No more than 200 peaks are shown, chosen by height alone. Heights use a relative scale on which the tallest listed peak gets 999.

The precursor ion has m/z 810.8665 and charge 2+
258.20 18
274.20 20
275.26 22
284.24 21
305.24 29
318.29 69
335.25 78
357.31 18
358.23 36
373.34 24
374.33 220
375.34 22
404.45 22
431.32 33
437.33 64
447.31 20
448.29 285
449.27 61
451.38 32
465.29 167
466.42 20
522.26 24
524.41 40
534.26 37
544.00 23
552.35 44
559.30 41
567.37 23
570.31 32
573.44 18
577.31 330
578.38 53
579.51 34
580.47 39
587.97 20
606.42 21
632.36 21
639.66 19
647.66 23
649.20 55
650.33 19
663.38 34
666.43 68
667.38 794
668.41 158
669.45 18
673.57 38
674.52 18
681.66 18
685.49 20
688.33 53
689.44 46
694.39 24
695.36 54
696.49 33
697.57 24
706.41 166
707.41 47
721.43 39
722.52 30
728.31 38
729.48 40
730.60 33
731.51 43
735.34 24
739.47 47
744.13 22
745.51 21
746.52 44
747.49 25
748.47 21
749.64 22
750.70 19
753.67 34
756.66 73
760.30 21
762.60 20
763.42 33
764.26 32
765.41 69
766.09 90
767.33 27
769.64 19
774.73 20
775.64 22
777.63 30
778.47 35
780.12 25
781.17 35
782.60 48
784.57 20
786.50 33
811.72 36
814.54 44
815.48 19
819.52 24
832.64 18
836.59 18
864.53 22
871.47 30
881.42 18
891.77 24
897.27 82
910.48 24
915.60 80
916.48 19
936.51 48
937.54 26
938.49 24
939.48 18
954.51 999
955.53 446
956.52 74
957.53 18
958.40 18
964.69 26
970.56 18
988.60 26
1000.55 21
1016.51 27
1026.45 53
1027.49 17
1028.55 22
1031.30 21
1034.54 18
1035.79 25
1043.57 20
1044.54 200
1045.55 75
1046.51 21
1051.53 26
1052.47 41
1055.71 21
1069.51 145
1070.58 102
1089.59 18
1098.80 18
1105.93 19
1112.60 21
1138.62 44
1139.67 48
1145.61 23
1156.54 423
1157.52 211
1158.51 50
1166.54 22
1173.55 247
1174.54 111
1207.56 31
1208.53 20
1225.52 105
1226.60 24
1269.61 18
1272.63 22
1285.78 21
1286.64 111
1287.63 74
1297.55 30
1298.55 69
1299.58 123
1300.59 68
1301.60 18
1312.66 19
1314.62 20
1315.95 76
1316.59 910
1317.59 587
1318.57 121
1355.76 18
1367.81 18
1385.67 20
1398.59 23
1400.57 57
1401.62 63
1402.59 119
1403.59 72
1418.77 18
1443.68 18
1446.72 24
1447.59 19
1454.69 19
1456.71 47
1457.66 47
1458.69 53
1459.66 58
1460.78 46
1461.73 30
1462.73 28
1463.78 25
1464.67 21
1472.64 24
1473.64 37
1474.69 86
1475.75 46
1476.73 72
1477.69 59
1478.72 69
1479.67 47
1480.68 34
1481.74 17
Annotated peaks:
335.25	y2 +C(+57.02)R
448.29	y3 +I
577.31	y4 +E
706.41	y5 +E
954.51	y7 +FT
1069.51	y8 +D
1156.54	y9 +S
465.29	b1 +(+304.21)-C(+57.02)
552.35	b2 +S
667.38	b3 +D
915.60	b5 +FT
1044.54	b6 +E
1173.55	b7 +E
1286.64	b8 +I
1446.72	b9 +C(+57.02)
559.30	y4-18
688.33	y5-18
936.51	y7-18
1051.53	y8-18
1052.47	y8-17
1026.45	b6-18
437.33	a1
524.41	a2
449.27	y3+i
466.42	b1+i
578.38	y4+i
668.41	b3+i
707.41	y5+i
916.48	b5+i
955.53	y7+i
1027.49	b6-18+i
1045.55	b6+i
1070.58	y8+i
1157.52	y9+i
1174.54	b7+i
1287.63	b8+i
1447.59	b9+i
First choice: (+304.21)-C(+57.02)SDFTEEIC(+57.02)R (prob. 0.99)
Modifications: an iTRAQ 8-plex tag on the N-terminus, carbamidomethylation on C1 and carbamidomethylation on C9
Theoretical neutral mass: 1619.7226 Da
Mass error: -2.6 ppm
Bond coverage: 8 of 9
Protein match: Isocitrate dehydrogenase [NAD] subunit alpha, mitochondrial (Idh3a, Q99NA5)
Measured neutral mass: 1619.718 Da
Order taken from the database: F4-T5

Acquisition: The sample material stems from Rattus rattus. Protein cleavage by trypsin. Spectra were acquired by CID fragmentation; the instrument was LTQ Orbitrap Velos. Fragment m/z values are accurate only to about 0.5.